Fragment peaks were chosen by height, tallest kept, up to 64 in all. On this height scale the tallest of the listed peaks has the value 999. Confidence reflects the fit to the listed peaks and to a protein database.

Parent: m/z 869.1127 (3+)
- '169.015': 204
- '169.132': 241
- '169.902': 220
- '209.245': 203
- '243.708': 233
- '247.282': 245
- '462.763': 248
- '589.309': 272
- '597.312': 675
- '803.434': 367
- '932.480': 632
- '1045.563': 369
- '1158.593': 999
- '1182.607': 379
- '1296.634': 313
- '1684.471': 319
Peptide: RLGFDTIEIHGAHGYLIDQFFR [90%]
Molecular formula: C121H177N33O32 | Explained intensity: 62% | Cleavages seen: 7 of 21 | From protein: Predicted NADH:flavin oxidoreductase/NADH oxidase (Fjoh_3385, A5FEG6) | Protein positions: 160-181 | Observed mass: 2604.316 Da
Ion assignments:
589.31 b5
597.31 y4
803.43 b7
932.48 b8
1045.56 b9
1158.59 y9
1182.61 b10

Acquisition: The sample comes from Flavobacterium johnsoniae UW101. Experimental condition: strain: UW101; material: soluble fraction; extract: SDS-PAGE gel bands, trypsin digest. Digest: trypsin. Mass spectrometer: Orbitrap Fusion Lumos.